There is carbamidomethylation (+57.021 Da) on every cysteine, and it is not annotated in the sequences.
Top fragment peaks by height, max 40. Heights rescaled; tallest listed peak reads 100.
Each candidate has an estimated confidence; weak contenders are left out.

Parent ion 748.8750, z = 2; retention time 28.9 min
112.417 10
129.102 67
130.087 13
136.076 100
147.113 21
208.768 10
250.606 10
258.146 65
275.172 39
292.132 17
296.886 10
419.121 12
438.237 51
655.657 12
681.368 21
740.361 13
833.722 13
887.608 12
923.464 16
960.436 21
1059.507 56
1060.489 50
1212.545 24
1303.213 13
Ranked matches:
* KGVCEEISGVYQK, probability 99%
Modified residues: only the fixed ones; Elemental formula: C64H105N17O22S; Calculated mass: 1495.7341 Da; Error: +0.9 ppm; Intensity explained: 77%; Bonds covered: 6 of 12; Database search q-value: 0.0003; Neutral mass: 1495.735 Da; Order taken from the database: K1-V3, C4-I7, S8-G9
Peak annotations:
Imm-Y	136.08
y1-H2O	129.10
y2-NH3	258.15
b10	1059.51
y3	438.24
y2	275.17
y10	1212.55
y1	147.11
y6	681.37
b9	960.44
internal YQ	292.13
precursor-NH3++	740.36
y1-NH3	130.09
internal CEE	419.12

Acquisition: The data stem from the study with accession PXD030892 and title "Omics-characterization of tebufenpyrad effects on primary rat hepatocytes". Organism: Rattus norvegicus. The sample: treatment: vehicle (DMSO); dose: 0 µM (1% DMSO); time: 24 h. Proteolysis was carried out with trypsin. The measurements were made on Q Exactive.